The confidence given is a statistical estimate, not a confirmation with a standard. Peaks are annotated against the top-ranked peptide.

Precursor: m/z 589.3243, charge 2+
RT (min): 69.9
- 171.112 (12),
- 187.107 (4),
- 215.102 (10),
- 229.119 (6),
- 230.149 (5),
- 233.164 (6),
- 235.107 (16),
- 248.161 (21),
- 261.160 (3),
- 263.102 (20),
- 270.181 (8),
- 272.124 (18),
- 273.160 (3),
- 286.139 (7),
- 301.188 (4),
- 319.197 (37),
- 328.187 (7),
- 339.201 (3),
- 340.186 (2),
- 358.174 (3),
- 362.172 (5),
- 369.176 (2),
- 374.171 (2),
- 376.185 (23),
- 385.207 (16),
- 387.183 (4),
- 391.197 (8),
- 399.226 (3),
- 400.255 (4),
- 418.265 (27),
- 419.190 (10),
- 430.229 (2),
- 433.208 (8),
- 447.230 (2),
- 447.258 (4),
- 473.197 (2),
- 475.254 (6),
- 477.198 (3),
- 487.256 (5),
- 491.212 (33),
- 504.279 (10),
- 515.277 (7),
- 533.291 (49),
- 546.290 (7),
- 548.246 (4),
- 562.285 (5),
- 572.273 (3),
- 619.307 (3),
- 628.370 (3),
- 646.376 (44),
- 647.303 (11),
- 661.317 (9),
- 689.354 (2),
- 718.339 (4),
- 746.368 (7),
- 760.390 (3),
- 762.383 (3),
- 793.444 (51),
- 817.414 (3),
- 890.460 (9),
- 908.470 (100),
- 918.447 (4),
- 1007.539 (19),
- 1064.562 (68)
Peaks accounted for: y2 (248.161) | y3 (319.197) | y4 (418.265) | y5 (533.291) | y6 (646.376) | y7 (793.444) | y8 (908.470) | y9 (1007.539) | y10 (1064.562) | b2 (171.112) | b3 (270.181) | b4 (385.207) | b7 (760.390) | y2-H2O (230.149) | y3-H2O (301.188) | y4-H2O (400.255) | y5-H2O (515.277) | y6-H2O (628.370) | y8-H2O (890.460) | internal VD-CO (187.107) | internal VD (215.102) | internal ID (229.119) | internal FI-CO (233.164) | internal DF-CO (235.107) | internal FI (261.160) | internal DF (263.102) | internal GVD (272.124) | internal DVA (286.139) | internal IDV (328.187) | internal VDF (362.172) | internal DFI (376.185) | internal IDVA (399.226) | internal GVDF (419.190) | internal VDFI (475.254) | internal DFID (491.212)
Candidates:
  LGVDFIDVATK 99%
Molecular formula: C54H88N12O17
Precursor mass error: -4.2 ppm
Intensity explained: 83%
Cleavages seen: 9 of 10
Species: Rattus norvegicus
Precursor neutral mass: 1176.634 Da
Peptide ends: one end was not made by the enzyme

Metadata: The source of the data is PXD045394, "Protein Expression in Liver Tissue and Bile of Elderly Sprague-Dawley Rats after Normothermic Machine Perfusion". The sample was obtained from Rattus norvegicus. Sample details: strain: Sprague-Dawley; material: liver tissue. The enzyme used for digestion was trypsin. MS used: impact II.